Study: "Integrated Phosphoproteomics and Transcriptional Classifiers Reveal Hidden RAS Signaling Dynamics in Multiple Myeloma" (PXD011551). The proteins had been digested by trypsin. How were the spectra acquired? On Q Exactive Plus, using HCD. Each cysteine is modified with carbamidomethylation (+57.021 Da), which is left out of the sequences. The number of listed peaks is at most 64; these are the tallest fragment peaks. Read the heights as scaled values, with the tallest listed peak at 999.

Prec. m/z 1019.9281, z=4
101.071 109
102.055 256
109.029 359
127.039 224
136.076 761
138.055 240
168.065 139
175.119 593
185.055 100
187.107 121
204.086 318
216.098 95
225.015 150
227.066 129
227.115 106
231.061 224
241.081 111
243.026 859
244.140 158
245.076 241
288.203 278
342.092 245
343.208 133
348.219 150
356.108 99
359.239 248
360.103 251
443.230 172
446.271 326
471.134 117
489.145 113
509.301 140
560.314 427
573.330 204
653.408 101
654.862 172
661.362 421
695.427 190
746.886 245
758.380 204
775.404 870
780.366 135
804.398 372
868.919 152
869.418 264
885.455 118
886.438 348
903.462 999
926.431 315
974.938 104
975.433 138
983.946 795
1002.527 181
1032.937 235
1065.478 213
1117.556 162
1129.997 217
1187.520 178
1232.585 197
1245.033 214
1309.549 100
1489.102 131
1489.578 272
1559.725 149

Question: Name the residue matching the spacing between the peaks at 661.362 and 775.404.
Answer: The step is 114.042; asparagine (N) has residue mass 114.043 and matches it.

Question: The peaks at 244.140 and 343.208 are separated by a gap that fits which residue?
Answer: Gap 99.068: valine (V), residue mass 99.068.

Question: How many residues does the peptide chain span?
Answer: Length: 34 residues.

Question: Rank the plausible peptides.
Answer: SRVPVRPPQQYS(+79.97)DDEDDYEDDEEDDVQNTNSALR
How sure: 99%

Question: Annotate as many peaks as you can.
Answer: 175.119 (y1) | 288.203 (y2) | 359.239 (y3) | 446.271 (y4) | 560.314 (y5) | 661.362 (y6) | 775.404 (y7) | 903.462 (y8) | 1002.527 (y9) | 1117.556 (y10) | 1232.585 (y11) | 244.140 (b2) | 343.208 (b3) | 695.427 (b6) | 348.219 (b6++) | 509.301 (b9++) | 573.330 (b10++) | 654.862 (b11++) | 1032.937 (b17++) | 758.380 (y7-NH3) | 885.455 (y8-H2O) | 886.438 (y8-NH3) | 443.230 (y8-H2O++) | 227.115 (b2-NH3) | 746.886 (b13-H3PO4++) | 804.398 (b14-H3PO4++) | 868.919 (b15-H3PO4++) | 926.431 (b16-H3PO4++) | 983.946 (b17-H3PO4++) | 1065.478 (b18-H3PO4++) | 1129.997 (b19-H3PO4++) | 1187.520 (b20-H3PO4++) | 1245.033 (b21-H3PO4++) | 1309.549 (b22-H3PO4++) | 1489.102 (b25-H3PO4++) | 216.098 (internal NT) | 227.066 (internal DE-H2O) | 231.061 (internal DD) | 245.076 (internal DE) | 342.092 (internal DDE-H2O) | 360.103 (internal DDE) | 489.145 (internal EDDE) | 101.071 (imm Q) | 102.055 (imm E) | 136.076 (imm Y) | 869.418 (b15-H3PO4++ isotope)

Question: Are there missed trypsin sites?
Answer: missed=1; after R2.

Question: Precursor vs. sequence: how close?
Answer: Compared with the calculated m/z (1019.9280), the error amounts to +0.1 ppm.

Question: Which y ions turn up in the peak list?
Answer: y1, y2, y3, y4, y5, y6, y7, y8, y9, y10 and y11.